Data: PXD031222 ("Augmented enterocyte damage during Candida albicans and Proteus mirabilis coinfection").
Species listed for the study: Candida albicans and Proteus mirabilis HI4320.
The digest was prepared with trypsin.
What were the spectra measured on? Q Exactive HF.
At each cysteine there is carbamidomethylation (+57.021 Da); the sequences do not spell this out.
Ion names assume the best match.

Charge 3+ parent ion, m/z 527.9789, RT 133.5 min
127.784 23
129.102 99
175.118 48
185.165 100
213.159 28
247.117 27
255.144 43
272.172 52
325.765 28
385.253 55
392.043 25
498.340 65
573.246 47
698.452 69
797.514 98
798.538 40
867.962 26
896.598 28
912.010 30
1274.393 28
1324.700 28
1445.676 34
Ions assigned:
y1: 175.12
a2: 185.17
b2: 213.16
y2-NH3: 255.14
y2: 272.17
y3: 385.25
y4: 498.34
y6: 698.45
y7: 797.51
y8: 896.60
Candidate: LVDDDKVVSLIIPR
Posterior probability: 99%
PTMs: none
Molecular formula: C71H124N18O22
Intensity explained: 57%
Bonds covered: 8 of 13
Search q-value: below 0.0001
Protein: DNA gyrase subunit A (gyrA, B4EZ29)
Residues: 727-740
Taxon: Proteus mirabilis
Measured neutral mass: 1580.915 Da
Order not shown by the fragments: L1-V2, D3-K6, S9-L10